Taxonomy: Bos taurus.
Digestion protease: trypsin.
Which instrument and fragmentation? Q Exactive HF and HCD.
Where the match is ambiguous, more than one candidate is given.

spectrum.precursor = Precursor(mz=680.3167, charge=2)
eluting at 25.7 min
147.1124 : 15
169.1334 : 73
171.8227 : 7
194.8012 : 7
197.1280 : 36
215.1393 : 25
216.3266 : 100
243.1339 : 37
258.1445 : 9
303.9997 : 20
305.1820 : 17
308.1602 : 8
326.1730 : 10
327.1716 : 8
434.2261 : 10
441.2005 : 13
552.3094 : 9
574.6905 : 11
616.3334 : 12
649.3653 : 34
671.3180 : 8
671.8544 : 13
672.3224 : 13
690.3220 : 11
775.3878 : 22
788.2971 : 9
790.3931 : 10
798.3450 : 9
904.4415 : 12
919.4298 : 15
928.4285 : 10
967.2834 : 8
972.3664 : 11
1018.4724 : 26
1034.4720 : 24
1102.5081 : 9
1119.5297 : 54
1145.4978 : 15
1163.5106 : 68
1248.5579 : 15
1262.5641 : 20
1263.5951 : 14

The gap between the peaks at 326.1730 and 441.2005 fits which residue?
It works out to 115.0275, which fits aspartate (D) (residue mass 115.0269).

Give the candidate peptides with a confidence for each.
PVEDEDETGLQK
Confidence: confident, 99%
Next best: -

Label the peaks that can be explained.
147.11 -> y1; 790.39 -> y7; 919.43 -> y8; 1034.47 -> y9; 1163.51 -> y10; 1262.56 -> y11; 197.13 -> b2; 326.17 -> b3; 441.20 -> b4; 972.37 -> b9; 258.14 -> y2-NH3; 1145.50 -> y10-H2O; 308.16 -> b3-H2O; 169.13 -> a2; 671.32 -> precursor-H2O++

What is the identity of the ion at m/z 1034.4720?
The annotation at m/z 1034.4720 is y9, which stands for the last 9 residues (DEDETGLQK), charge 1+.

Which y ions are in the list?
y1, y7, y8, y9, y10 and y11.

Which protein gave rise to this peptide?
Protocadherin 1 (PCDH1, A0AAA9SN71), residues 924 to 935.

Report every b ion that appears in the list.
b2, b3, b4 and b9.